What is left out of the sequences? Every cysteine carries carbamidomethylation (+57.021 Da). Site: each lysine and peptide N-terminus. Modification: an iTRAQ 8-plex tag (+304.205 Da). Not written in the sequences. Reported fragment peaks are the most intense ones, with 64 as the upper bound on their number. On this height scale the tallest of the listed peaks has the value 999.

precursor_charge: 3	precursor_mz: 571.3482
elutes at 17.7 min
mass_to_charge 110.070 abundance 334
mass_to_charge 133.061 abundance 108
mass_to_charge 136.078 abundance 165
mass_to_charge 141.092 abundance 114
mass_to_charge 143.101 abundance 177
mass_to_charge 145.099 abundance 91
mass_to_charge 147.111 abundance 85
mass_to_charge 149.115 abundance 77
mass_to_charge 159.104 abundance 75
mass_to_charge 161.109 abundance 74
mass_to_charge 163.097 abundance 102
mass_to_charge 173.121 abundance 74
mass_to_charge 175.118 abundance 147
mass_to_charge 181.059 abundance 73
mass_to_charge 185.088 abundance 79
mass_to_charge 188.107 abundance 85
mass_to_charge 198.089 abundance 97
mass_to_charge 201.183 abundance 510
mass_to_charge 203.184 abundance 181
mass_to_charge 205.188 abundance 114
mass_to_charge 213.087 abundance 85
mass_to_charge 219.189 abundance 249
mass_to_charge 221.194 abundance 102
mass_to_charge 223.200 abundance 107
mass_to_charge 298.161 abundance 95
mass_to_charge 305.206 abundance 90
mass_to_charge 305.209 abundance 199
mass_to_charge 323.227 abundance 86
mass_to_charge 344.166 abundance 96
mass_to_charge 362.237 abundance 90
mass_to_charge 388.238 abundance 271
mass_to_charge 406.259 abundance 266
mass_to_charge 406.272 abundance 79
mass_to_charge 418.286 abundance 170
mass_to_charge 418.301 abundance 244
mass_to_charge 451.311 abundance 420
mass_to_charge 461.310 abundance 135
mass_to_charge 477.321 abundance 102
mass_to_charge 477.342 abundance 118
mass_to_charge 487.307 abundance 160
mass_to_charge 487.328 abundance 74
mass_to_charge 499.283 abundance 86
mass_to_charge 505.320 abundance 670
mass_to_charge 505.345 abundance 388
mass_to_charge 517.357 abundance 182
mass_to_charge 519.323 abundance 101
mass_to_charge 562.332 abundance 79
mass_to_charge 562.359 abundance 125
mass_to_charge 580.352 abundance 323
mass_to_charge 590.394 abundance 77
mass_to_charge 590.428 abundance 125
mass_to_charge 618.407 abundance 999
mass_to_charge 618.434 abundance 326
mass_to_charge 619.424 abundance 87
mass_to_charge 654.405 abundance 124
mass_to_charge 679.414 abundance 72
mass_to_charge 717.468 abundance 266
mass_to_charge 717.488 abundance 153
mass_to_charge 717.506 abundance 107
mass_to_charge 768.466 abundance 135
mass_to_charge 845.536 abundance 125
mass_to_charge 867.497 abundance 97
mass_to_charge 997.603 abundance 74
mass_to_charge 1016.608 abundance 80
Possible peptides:
1) TVLVQSTVEK, probability 99%
Modified residues: only the fixed ones
Chemical formula: C62[13C]14H134N18[15N]2O23
Calculated mass: 1711.0341 Da
Error: -6.6 ppm
Bond coverage: 8 of 9
Fragment matches: 618.407 -> b3, 505.320 -> b2, 451.311 -> y1, 580.352 -> y2, 406.259 -> b1, 305.209 -> intact tag, 717.488 -> b4, 845.536 -> b5, 562.359 -> y2-H2O, 590.428 -> a3, 477.342 -> a2, 867.497 -> y5, 1016.608 -> b7-NH3, 487.328 -> b2-H2O, 679.414 -> y3

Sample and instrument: This one is from Arachis hypogaea. Sample details: run type: fraction series; material: shell; extract: high-pH reversed-phase peptide fraction; itraq channels: mixed treatment conditions. enzyme=trypsin. Instrument for these spectra: TripleTOF 5600.